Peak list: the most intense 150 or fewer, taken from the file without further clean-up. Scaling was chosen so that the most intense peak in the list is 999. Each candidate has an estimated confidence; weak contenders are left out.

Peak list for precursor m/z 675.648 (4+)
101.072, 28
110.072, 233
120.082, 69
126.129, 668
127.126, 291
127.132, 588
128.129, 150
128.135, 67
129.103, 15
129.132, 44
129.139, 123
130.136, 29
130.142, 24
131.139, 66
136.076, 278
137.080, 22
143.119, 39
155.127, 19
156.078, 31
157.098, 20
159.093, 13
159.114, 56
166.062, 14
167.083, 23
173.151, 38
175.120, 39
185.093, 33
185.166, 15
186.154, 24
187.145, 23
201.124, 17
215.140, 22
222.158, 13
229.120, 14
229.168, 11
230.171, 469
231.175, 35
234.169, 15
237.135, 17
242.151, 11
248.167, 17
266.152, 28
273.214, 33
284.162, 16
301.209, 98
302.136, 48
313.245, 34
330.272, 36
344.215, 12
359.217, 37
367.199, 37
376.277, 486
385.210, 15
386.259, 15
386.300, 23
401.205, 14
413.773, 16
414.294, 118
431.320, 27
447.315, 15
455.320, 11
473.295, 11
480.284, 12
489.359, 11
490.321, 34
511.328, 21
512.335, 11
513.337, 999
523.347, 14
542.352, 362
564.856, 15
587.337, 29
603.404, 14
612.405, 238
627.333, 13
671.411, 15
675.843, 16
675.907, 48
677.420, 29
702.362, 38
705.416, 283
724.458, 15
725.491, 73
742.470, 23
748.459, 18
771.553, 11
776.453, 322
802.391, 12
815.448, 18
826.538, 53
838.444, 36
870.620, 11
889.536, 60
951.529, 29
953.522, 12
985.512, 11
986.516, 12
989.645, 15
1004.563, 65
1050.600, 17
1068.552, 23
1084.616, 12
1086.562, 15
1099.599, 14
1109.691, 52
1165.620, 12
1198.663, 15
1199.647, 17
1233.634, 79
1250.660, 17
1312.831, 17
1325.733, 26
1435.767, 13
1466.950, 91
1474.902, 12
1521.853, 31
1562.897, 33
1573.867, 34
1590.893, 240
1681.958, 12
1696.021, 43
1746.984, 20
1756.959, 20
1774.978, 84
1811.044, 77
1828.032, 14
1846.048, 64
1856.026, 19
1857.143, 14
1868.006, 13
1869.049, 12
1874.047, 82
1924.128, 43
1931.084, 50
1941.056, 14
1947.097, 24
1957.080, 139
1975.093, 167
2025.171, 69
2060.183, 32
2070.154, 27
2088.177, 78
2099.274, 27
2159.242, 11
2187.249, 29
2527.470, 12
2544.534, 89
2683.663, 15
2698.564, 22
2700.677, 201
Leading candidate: (+229.16)-AIQYAIDNDK(+229.16)PSVTLVHK(+229.16)
Reliability: near certain, 99%
Runners-up: none
Modifications: a TMT 6/10/11-plex tag on the N-terminus, a TMT 6/10/11-plex tag on K10 and a TMT 6/10/11-plex tag on K18
Calculated monoisotopic mass: 2698.5626 Da
Matched intensity: 81%
Bond coverage: 15 of 17
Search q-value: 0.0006
Measured neutral mass: 2698.563 Da
Stretches of unproven order: N8-D9, P11-S12
Interpreted peaks: 101.072: Q immonium | 110.072: H immonium | 126.129: reporter ion | 127.126: reporter ion | 127.132: reporter ion | 128.129: reporter ion | 128.135: reporter ion | 129.132: reporter ion | 129.139: reporter ion | 130.136: reporter ion | 130.142: reporter ion | 131.139: reporter ion | 136.076: Y immonium | 137.080: Y immonium 13C | 157.098: internal-PS-CO | 167.083: internal-PS-H2O | 185.093: internal-PS | 187.145: internal-TL-CO | 201.124: internal-VT | 215.140: internal-TL | 229.120: internal-ID | 230.171: whole tag | 231.175: whole tag 13C | 237.135: internal-VH | 242.151: internal-IQ | 266.152: internal-PSV-H2O | 273.214: a1 | 284.162: internal-PSV | 301.209: b1 | 376.277: y1 | 385.210: internal-PSVT | 386.300: a2 | 413.773: y5(2+) | 414.294: b2 | 455.320: internal-K(+229.16)P | 473.295: internal-DK(+229.16) | 513.337: y2 | 542.352: b3 | 587.337: internal-NDK(+229.16) | 612.405: y3 | 677.420: a4 | 702.362: internal-DNDK(+229.16) | 705.416: b4 | 725.491: y4 | 748.459: a5 | 776.453: b5 | 826.538: y5 | 889.536: b6 | 1004.563: b7 | 1109.691: y8 | 1233.634: b9 | 1466.950: y9 | 1562.897: a10 | 1573.867: b10-NH3 | 1590.893: b10 | 1696.021: y11 | 1746.984: a12 | 1756.959: b12-H2O | 1774.978: b12 | 1811.044: y12 | 1846.048: a13 | 1856.026: b13-H2O | 1874.047: b13 | 1924.128: y13 | 1947.097: a14 | 1957.080: b14-H2O | 1975.093: b14 | 2060.183: a15 | 2070.154: b15-H2O | 2088.177: b15 | 2159.242: a16 | 2187.249: b16

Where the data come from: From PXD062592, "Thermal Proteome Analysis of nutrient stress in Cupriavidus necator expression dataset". The sample analysed here came from Cupriavidus necator H16. The sample: strain: H16; material: cells. Proteins were subjected to digestion with trypsin. Recorded on Q Exactive. Multiply charged fragments may be listed at their singly charged m/z, since the data were charge-deconvoluted.